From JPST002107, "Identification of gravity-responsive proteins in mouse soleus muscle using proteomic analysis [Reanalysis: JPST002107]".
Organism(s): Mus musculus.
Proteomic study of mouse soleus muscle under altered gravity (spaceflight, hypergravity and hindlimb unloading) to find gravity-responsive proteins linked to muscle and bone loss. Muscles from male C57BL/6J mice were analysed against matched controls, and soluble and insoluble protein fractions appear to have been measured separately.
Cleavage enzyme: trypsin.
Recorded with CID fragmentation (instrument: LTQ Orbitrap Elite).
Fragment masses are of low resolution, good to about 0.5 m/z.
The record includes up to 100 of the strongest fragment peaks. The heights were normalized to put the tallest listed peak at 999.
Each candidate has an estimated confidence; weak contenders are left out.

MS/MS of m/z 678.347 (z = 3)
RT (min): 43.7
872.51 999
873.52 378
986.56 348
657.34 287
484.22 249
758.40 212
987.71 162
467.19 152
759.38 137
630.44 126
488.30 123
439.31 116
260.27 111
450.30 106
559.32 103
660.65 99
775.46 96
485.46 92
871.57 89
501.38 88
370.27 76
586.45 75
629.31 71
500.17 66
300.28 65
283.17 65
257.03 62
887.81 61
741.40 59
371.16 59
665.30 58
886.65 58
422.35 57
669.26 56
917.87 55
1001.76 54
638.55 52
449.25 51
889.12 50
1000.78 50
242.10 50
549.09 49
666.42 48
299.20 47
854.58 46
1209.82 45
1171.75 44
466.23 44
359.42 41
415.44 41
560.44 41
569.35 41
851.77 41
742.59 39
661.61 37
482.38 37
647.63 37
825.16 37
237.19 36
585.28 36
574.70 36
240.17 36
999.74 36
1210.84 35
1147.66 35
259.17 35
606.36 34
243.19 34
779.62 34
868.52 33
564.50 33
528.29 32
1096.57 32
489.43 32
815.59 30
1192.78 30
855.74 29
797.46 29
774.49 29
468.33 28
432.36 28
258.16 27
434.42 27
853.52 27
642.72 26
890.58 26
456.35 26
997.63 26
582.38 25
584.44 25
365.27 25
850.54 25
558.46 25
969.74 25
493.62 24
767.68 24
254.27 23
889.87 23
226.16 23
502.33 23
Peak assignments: 240.17 is b2-17, 260.27 is y2, 501.38 is y4, 502.33 is y4 M+1, 630.44 is y5, 758.40 is b6 or y6, 853.52 is y7-18, 854.58 is y7-17, 855.74 is y7-17 M+1, 871.57 is y7, 1147.66 is y9
Possible sequences:
* (+57.02)-AQKDEEKM(+15.99)EIQEIQLK: favoured
Measured neutral mass: 2032.019 Da